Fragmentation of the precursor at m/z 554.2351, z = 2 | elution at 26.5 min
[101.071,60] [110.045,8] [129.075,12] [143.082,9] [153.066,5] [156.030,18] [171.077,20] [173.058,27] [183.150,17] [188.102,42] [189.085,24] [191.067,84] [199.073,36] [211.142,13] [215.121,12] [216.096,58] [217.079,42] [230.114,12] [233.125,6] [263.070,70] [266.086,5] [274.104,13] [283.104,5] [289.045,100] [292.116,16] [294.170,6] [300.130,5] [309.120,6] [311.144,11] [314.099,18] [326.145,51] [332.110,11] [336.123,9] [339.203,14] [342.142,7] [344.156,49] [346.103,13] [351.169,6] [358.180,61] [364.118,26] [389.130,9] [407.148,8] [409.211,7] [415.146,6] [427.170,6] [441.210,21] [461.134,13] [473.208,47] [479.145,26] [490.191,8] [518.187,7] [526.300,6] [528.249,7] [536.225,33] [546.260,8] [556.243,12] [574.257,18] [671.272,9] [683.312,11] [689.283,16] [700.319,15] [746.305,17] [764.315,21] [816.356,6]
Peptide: NTQPIM[Oxidation]DTDG
Certainty: 0.98
Mass error: +0.6 ppm
Explained intensity: 58%
Backbone bonds with an ion: 5 of 9
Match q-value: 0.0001
Neutral mass: 1106.456 Da
Specificity: one end was not made by the enzyme
Residues whose order the peaks leave open: N1-T2, I5-D7, D9-G10
Labelled peaks:
191.067 → y2
292.116 → y3
764.315 → y7
216.096 → b2
344.156 → b3
441.210 → b4
816.356 → b7
173.058 → y2-H2O
274.104 → y3-H2O
389.130 → y4-H2O
700.319 → y7-CH4SO
746.305 → y7-H2O
199.073 → b2-NH3
326.145 → b3-H2O
683.312 → b6-H2O
188.102 → a2
314.099 → int DTD-H2O
332.110 → int DTD
339.203 → int QPI
358.180 → int PIM[Oxidation]
364.118 → int M[Oxidation]DT
473.208 → int PIM[Oxidation]D
479.145 → int M[Oxidation]DTD
574.257 → int PIM[Oxidation]DT
689.283 → int PIM[Oxidation]DTD
101.071 → imm. Q

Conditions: The digest was prepared with trypsin. Measurements were performed with LTQ Orbitrap Elite as the instrument.